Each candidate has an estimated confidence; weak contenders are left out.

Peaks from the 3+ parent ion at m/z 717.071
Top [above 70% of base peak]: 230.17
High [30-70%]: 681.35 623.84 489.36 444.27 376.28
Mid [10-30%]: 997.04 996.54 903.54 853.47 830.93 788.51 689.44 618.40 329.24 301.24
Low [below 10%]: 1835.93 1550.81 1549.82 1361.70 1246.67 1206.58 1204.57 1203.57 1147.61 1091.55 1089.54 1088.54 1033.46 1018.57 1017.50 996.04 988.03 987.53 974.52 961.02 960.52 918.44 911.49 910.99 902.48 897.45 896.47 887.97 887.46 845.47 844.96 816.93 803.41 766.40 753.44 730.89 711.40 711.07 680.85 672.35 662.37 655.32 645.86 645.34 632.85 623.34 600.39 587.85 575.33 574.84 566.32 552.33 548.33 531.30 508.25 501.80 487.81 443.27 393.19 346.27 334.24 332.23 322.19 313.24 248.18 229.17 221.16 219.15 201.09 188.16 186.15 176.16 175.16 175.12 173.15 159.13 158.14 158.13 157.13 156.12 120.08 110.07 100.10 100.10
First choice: (tmt)-VDSNK(tmt)EDDVAELK(tmt)
Estimated confidence: very high
PTMs: a TMT 6/10/11-plex tag on the N-terminus, a TMT 6/10/11-plex tag on K5 and a TMT 6/10/11-plex tag on K13
Chemical formula: C84[13C]12H160N19[15N]3O32
Intensity explained: 68%
Bonds covered: 12 of 12
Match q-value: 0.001
Measured neutral mass: 2148.191 Da
Fragment matches:
mz,ion
201.09,AE internal
230.17,whole tag
301.24,a1
329.24,b1
376.28,y1
443.27,y6-18(2+)
444.27,b2
489.36,y2
501.80,b5(2+)
531.30,b3
566.32,b6(2+)
600.39,y3-18
618.40,y3
623.84,b7(2+)
645.34,b4
672.35,b8-18(2+)
681.35,b8(2+)
689.44,y4
711.07,precursor-18(3+)
711.40,precursor-17(3+)
730.89,b9(2+)
766.40,b10(2+)
788.51,y5
830.93,b11(2+)
844.96,y11-17(2+)
845.47,y11-17(2+) isotope
853.47,y11(2+)
887.46,b12(2+)
887.97,b12(2+) isotope
902.48,y12-17(2+)
903.54,y6
910.99,y12(2+)
911.49,y12(2+) isotope
1147.61,y8
1246.67,b7
1361.70,b8

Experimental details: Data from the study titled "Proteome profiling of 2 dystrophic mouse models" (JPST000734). Sample: Mus musculus. Cleavage enzyme: trypsin. The peptide ions were fragmented by HCD; the mass spectrometer was Q Exactive.